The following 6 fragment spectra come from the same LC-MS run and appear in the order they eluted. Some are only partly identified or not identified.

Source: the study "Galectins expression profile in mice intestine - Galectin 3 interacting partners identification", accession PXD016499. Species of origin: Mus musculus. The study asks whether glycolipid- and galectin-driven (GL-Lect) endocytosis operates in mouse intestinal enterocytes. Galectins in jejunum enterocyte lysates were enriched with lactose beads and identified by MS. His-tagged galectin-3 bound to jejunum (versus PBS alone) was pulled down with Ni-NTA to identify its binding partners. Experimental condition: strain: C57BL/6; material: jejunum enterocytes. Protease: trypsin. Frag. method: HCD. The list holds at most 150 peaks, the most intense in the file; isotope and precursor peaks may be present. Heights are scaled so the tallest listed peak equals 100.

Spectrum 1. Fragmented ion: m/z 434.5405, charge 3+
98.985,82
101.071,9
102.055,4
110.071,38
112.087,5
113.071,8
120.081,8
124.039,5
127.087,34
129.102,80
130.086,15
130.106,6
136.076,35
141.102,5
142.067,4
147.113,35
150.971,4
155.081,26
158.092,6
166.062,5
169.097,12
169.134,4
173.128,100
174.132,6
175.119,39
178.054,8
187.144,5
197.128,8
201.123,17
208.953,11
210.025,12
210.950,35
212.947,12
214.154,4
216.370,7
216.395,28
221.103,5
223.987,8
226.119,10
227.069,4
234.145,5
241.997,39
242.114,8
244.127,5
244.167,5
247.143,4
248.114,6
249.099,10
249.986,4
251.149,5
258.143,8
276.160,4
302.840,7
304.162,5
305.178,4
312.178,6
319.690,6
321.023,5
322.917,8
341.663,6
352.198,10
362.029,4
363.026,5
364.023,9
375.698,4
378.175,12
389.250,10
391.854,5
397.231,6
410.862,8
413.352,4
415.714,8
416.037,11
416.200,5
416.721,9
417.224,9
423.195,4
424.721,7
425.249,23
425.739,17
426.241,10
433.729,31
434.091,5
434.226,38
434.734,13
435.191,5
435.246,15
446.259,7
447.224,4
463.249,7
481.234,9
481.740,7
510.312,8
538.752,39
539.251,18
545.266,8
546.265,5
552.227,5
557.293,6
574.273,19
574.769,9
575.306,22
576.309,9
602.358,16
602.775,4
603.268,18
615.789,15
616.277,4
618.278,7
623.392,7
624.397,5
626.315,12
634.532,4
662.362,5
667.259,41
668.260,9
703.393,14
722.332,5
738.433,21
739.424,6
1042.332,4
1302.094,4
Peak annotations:
ion	m/z
y1 +R	175.119
y6	703.393
y6 2+	352.198
y7 2+ +E	416.721
y8 2+ +E	481.234
y9 2+ +D	538.752
y10 2+ +A	574.273
y11 2+ +G	602.775
b2 +[Delta:H(2)C(2)]-AG	155.081
b3 +A	226.119
b7 2+	378.175
y1-NH3	158.092
a2	127.087
Imm-E	102.055
Imm-R-NH3	112.087
y7 2+ M+1	417.224
y8 2+ M+1	481.740
y9 2+ M+1	539.251
y10 2+ M+1	574.769
Top hit: [Delta:H(2)C(2)]-AGADEERAETAR (45%)
Measured neutral mass: 1300.600 Da

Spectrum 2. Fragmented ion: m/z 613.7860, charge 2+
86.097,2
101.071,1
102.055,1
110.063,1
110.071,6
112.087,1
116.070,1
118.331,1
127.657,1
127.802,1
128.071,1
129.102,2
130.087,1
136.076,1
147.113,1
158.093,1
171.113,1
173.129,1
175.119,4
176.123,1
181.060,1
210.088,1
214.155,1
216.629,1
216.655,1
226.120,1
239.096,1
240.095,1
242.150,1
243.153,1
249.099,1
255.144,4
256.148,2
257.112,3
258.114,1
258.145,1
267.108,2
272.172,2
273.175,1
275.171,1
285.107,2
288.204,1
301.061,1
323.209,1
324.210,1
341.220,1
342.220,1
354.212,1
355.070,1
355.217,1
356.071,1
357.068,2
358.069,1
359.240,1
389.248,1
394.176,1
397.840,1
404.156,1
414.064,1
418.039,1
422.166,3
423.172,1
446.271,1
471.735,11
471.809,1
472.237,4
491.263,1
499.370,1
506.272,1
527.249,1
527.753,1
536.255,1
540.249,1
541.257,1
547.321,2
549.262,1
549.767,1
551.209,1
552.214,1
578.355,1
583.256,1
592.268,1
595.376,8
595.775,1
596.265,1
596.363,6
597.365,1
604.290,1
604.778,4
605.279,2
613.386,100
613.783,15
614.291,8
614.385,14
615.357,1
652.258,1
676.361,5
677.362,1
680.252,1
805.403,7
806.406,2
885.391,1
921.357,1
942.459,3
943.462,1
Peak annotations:
ion	m/z
y1 +R	175.119
y2 +I	288.204
y3 +A	359.240
y4 +S	446.271
y5 +T	547.321
y6 +E	676.361
y7 +E	805.403
y8 +H	942.459
y8 2+	471.735
y9 2+ +E	536.255
b2 +[Delta:H(2)C(2)]-EE	285.107
b3 +H	422.166
b4 +E	551.209
b5 +E	680.252
y1-NH3	158.093
y9-H2O 2+	527.249
b3-H2O	404.156
b8-H2O	921.357
a1	128.071
a2	257.112
a3	394.176
a5	652.258
parent-H2O 2+	604.778
parent 2+	613.783
int(EH-H2O)	249.099
int(EH)	267.108
Imm-L/I	86.097
Imm-E	102.055
Imm-H	110.071
Imm-R-NH3	112.087
y1 M+1	176.123
a2 M+1	258.114
b3 M+1	423.172
y8 2+ M+1	472.237
y9-H2O 2+ M+1	527.753
b4 M+1	552.214
parent-H2O 2+ M+1	605.279
y6 M+1	677.362
y7 M+1	806.406
y8 M+1	943.462
Top hit: [Delta:H(2)C(2)]-EEHEETSAIR (80%)
Measured neutral mass: 1225.557 Da

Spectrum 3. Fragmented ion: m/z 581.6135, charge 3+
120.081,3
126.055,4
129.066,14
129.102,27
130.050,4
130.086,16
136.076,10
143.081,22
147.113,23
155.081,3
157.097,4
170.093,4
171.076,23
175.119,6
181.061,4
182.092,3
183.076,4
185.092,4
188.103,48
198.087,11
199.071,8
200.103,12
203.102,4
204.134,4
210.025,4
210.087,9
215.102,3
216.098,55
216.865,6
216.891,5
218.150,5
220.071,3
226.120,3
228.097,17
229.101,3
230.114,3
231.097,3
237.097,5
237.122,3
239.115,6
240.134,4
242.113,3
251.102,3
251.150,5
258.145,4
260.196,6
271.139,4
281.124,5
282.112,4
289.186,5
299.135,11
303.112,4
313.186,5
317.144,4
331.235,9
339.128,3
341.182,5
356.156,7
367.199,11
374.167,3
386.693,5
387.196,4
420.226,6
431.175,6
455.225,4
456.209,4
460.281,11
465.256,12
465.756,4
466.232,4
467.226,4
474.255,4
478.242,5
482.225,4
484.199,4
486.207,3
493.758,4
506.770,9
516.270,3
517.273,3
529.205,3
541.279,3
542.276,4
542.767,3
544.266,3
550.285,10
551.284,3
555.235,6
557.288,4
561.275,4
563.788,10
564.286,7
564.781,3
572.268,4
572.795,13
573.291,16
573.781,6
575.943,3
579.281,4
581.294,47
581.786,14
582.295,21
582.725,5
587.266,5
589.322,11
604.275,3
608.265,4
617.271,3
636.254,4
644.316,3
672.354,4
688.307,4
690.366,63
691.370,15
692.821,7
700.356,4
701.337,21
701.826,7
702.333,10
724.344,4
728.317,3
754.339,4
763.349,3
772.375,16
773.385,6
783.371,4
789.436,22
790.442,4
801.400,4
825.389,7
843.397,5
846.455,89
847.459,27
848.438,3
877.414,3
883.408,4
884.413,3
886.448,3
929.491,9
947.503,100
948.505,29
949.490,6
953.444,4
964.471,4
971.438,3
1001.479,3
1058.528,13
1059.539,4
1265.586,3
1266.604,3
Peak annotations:
ion	m/z
y1 +K	147.113
y2 +A	218.150
y3 +A	289.186
y4 +M	420.226
y5 +H	557.288
y6 +S	644.316
y7 +G	701.337
y8 +A	772.375
y8 2+	386.693
y10 +TQ	1001.479
y12 +TY	1265.586
y13 2+ +H	701.826
b2 +[Acetyl]-NA	228.097
b3 +I	341.182
b4 +H	478.242
b5 +T	579.281
b7 +YT	843.397
b14 2+	763.349
y1-H2O	129.102
y1-NH3	130.086
y9-NH3	883.408
y13-H2O 2+	692.821
b2-H2O	210.087
b5-H2O	561.275
b6-H2O	724.344
b7-H2O	825.389
b8-H2O	953.444
b14-H2O 2+	754.339
a1	129.066
a2	200.103
a3	313.186
parent-NH3 3+	575.943
int(AGS-H2O)	198.087
int(AGS)	216.098
Imm-Y	136.076
b2 M+1	229.101
y8 2+ M+1	387.196
y13 2+ M+1	702.333
y8 M+1	773.385
y9-NH3 M+1	884.413
Top hit: [Acetyl]-NAIHTYTQAGSHMAAK (85%)
Modified residues: acetylation on the N-terminus
Chemical formula: C74H115N23O24S
Precursor mass error: -1.1 ppm
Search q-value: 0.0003
Protein's organism: Mus musculus
Measured neutral mass: 1741.819 Da

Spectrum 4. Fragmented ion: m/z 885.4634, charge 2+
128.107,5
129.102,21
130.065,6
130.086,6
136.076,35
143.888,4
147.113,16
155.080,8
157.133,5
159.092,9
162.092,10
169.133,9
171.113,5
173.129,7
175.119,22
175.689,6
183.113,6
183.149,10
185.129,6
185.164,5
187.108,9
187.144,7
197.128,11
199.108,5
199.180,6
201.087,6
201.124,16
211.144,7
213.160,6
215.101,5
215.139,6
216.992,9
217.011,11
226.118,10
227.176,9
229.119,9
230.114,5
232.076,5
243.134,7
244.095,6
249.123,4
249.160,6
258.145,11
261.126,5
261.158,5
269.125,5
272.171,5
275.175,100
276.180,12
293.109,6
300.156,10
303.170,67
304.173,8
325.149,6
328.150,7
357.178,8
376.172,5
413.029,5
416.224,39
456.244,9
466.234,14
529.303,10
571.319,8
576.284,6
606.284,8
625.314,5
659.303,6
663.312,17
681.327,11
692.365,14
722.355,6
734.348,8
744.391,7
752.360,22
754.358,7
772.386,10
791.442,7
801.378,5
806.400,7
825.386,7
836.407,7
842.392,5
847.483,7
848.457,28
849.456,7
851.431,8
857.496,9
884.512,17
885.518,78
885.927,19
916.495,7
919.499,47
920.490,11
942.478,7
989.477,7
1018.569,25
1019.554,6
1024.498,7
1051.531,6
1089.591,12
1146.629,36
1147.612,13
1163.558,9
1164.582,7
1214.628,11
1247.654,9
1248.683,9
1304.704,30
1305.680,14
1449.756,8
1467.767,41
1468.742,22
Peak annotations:
ion	m/z
y1 +R	175.119
y4 +PGS	416.224
y5 +L	529.303
y6 +Y	692.365
y7 +V	791.442
y8 +G	848.457
y9 +A	919.499
y10 +V	1018.569
y11 +A	1089.591
y12 +G	1146.629
y13 +T	1247.654
y14 +G	1304.704
y15 +Y	1467.767
b2 +[Delta:H(2)C(2)]-YL	303.170
b3 +Y	466.234
b6 +GTG	681.327
b7 +A	752.360
b8 +V	851.431
y15-H2O	1449.756
b5-H2O	606.284
b6-H2O	663.312
b7-H2O	734.348
a1	162.092
a2	275.175
int(PG)	155.080
int(AV)	171.113
int(LP-CO)	183.149
int(LP)	211.144
int(TGA)	230.114
Imm-Y	136.076
a2 M+1	276.180
b2 M+1	304.173
y8 M+1	849.456
Top hit: [Delta:H(2)C(2)]-YLYGTGAVAGVYLPGSR (70%)
Measured neutral mass: 1768.912 Da

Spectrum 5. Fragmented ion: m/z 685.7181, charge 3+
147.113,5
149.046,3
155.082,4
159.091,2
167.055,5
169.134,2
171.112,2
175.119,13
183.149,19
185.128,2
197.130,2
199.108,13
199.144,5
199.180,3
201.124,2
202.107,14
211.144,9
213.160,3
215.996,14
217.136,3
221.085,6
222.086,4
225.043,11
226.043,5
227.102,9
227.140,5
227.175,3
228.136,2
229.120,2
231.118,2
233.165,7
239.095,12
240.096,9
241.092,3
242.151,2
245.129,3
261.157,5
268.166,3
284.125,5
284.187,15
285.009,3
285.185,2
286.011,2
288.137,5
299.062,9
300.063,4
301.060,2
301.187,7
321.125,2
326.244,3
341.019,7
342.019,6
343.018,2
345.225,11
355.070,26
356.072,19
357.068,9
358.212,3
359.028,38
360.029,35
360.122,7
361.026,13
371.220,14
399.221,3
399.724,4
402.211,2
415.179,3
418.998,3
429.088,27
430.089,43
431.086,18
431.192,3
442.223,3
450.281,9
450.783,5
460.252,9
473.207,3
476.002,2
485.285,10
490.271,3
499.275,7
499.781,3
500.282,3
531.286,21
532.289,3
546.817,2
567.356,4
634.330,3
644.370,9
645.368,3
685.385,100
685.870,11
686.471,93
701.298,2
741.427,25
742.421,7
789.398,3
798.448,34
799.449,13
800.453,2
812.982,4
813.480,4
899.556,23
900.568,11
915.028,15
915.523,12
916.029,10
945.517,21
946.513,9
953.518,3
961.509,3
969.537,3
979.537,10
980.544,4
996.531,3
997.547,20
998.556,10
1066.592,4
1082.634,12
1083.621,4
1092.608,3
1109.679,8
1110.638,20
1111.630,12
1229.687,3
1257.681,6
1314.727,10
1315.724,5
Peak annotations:
ion	m/z
y1 +R	175.119
y3 +VA	345.225
y4 +D	460.252
y5 +A	531.286
y6 +I	644.370
y7 +P	741.427
y7 2+	371.220
y8 +G	798.448
y8 2+	399.724
y9 +F	945.517
y15 2+	812.982
y17 2+ +GF	915.028
b2 +[Delta:H(2)C(2)]-EA	227.102
b3 +G	284.125
b4 +F	431.192
b7 2+ +LRP	399.221
b9 +VT	997.547
b9 2+	499.275
b10 +I	1110.638
b11 +F	1257.681
b12 +G	1314.727
b9-H2O	979.537
b9-H2O 2+	490.271
b10-H2O	1092.608
b10-H2O 2+	546.817
a2	199.108
a10	1082.634
int(GPI)	268.166
b9 2+ M+1	499.781
b9 2+ M+2	500.282
y5 M+1	532.289
y6 M+1	645.368
y8 M+1	799.449
y8 M+2	800.453
y15 2+ M+1	813.480
y17 2+ M+1	915.523
y17 2+ M+2	916.029
y9 M+1	946.513
b9-H2O M+1	980.544
b9 M+1	998.556
b12 M+1	1315.724
Top hit: [Delta:H(2)C(2)]-EAGFLRPVTIFGPIADVAR (85%)
Modified residues: an acetaldehyde adduct on the N-terminus
Precursor mass error: +0.6 ppm
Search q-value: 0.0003
Protein's organism: Mus musculus
Measured neutral mass: 2054.132 Da

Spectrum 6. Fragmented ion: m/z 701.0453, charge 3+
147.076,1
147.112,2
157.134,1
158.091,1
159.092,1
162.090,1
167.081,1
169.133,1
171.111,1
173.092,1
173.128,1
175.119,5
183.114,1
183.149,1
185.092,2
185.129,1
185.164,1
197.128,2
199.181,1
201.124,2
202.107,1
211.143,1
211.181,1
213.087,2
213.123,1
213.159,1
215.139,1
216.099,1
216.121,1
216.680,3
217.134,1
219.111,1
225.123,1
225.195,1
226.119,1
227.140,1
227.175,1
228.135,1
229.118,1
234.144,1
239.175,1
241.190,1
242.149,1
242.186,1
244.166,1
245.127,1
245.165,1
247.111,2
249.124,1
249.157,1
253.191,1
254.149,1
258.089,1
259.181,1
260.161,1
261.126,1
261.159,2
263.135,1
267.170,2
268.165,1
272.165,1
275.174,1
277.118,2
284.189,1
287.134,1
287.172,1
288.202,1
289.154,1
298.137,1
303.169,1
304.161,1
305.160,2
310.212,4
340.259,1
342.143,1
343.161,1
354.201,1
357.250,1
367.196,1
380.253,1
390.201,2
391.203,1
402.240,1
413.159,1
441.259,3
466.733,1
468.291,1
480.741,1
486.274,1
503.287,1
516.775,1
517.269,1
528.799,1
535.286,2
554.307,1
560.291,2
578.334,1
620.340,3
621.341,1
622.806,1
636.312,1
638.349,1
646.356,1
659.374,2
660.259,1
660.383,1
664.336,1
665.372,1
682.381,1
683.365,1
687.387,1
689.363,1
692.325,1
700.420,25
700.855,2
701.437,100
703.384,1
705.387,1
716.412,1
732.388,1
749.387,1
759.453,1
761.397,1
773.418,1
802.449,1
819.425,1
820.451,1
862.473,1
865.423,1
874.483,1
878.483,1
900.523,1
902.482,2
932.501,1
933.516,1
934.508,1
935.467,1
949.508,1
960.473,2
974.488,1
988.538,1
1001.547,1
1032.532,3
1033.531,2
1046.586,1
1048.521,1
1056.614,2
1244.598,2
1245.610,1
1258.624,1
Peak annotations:
ion	m/z
y1 +K	147.112
y6	620.340
y8 +SL	820.451
y9 +D	935.467
y10 +P	1032.532
y10 2+	516.775
y12 +PD	1244.598
y12 2+	622.806
b2 +[Acetyl]-SF	277.118
b3 +L	390.201
b4 +I	503.287
b6 +GV	659.374
y2-NH3	201.124
y3-NH3	272.165
y8-H2O	802.449
a2	249.124
b3 M+1	391.203
y6 M+1	621.341
b6 M+1	660.383
y10 M+1	1033.531
y12 M+1	1245.610
Top hit: [Acetyl]-SFLIGVVVPDPDSLPSFAAK (90%)
Modified residues: acetylation on the N-terminus
Chemical formula: C99H153N21O29
Precursor mass error: -0.1 ppm
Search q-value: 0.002
Protein's organism: Mus musculus
Measured neutral mass: 2100.114 Da